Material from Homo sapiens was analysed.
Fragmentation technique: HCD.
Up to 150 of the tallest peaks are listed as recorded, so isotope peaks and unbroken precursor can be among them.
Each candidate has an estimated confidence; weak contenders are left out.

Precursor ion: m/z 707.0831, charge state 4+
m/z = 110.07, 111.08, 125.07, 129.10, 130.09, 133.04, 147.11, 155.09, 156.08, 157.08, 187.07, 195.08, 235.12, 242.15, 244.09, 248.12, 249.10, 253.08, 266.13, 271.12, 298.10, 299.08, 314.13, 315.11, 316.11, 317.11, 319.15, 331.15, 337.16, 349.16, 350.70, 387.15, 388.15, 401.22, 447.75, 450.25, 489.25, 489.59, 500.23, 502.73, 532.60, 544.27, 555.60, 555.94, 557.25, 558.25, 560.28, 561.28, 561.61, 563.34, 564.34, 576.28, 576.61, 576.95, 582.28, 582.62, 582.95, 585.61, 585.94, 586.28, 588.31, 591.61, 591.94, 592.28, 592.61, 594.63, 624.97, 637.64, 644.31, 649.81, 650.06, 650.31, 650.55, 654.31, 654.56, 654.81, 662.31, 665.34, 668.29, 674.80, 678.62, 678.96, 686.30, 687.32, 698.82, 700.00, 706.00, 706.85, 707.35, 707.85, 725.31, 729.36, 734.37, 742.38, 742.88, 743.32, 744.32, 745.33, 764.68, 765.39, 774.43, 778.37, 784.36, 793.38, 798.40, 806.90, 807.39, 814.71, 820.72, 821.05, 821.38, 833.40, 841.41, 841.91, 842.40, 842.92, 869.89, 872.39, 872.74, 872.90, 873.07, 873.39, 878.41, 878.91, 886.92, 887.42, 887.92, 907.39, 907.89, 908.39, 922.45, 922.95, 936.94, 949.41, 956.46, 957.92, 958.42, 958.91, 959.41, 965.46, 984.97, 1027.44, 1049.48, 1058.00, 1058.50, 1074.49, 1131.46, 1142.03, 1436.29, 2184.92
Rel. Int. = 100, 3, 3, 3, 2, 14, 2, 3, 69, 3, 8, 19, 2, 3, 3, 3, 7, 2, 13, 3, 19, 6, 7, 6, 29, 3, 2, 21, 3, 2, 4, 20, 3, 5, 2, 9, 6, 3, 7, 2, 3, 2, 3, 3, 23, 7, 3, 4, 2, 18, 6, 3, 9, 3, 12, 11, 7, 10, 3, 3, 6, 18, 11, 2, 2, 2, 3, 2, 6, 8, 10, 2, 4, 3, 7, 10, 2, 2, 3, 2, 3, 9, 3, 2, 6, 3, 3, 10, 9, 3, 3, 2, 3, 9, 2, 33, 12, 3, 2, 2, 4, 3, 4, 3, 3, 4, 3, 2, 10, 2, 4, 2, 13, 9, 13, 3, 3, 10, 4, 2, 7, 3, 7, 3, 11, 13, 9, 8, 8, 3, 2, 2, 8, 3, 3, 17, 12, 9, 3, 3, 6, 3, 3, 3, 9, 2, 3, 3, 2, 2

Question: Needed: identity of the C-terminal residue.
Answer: Histidine [H].

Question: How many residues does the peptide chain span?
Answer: It contains 25 residues.

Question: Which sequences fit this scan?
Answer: NPHQALLHTANRPEDEC[+57.0215]VGEGLAC[+57.0215]H [0.99]

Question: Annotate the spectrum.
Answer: 110.07 imm(H), 111.08 imm(H) 13C, 133.04 imm(C(cam)), 156.08 y1, 157.08 y1 13C, 187.07 internal GE, 195.08 b2-NH3, 235.12 internal PH, 242.15 internal GLA, 244.09 internal GEG, 266.13 internal HQ, 298.10 y2-H2O, 316.11 y2, 317.11 y2 13C, 331.15 b3-H2O, 337.16 internal HQA, 349.16 b3, 387.15 y3, 388.15 y3 13C, 450.25 internal HQAL, 500.23 y4, 557.25 y5, 558.25 y5 13C, 644.31 b6-NH3, 654.31 y23++++, 654.56 y23++++ 13C, 654.81 y23++++ 13C2, 668.29 y6-H2O, 686.30 y6, 725.31 y7-H2O, 743.32 y7, 744.32 y7 13C, 745.33 y7 13C2, 774.43 b7, 842.40 y8, 907.39 y16++, 907.89 y16++ 13C, 908.39 y16++ 13C2, 949.41 y17-NH3++, 957.92 y17++, 958.42 y17++ 13C, 958.91 y17++ 13C2, 959.41 y17++ 13C3, 1131.46 y10